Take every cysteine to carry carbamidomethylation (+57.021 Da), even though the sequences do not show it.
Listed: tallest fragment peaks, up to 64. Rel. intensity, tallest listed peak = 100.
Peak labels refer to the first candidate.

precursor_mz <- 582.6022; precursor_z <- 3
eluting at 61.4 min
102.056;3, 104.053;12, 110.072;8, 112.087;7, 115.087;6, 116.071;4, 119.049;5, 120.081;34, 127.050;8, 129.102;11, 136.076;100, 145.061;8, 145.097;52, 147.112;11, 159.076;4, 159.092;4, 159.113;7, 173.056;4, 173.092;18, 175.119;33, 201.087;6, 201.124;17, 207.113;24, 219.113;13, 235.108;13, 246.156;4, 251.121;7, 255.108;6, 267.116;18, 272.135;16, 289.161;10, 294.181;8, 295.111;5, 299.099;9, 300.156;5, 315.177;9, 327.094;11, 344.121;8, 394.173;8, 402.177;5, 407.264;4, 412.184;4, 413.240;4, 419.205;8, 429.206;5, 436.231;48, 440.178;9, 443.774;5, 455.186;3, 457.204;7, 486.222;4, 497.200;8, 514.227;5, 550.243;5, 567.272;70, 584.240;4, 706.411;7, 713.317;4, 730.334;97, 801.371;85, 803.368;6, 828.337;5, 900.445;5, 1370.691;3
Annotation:
imm. Y 136.076
y5 730.334
y6 801.371
y4 567.272
y3 436.231
imm. F 120.081
y1 175.119
int AY-CO 207.113
int YM-CO 267.116
y2-NH3 272.135
int AY 235.108
imm. M 104.053
b4-NH3 327.094
y2 289.161
b5-NH3 440.178
b4 344.121
a2 145.061
b6-NH3 497.200
y3-NH3 419.205
b5 457.204
imm. R-NH3 112.087
y4-NH3 550.243
b6 514.227
int YM 295.111
y7 900.445
int TG 159.076
b2 173.056
Assignment: N(deam)GGNLGSTGSVAYMFNR
P(correct): 95%
PTMs: deamidation on N1; Chemical formula: C73H112N22O26S; Matched intensity: 69%; Cleavages seen: 11 of 16; Source protein: Probable transcriptional regulatory protein FUT82_16160 (yebC, A0A0B7GXH5); Position in protein: 120-136; Neutral mass: 1744.785 Da; Residues the ladder does not order: N1-G2, G3-N4, S7-S10

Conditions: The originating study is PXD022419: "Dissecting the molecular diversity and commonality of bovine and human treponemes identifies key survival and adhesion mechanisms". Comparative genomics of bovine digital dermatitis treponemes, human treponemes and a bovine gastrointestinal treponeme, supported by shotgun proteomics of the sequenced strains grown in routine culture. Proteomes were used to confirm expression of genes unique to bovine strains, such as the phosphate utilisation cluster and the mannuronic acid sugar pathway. Conditions of this sample: material: cell pellet. Digestion enzyme: trypsin. Analysis was carried out on Q Exactive.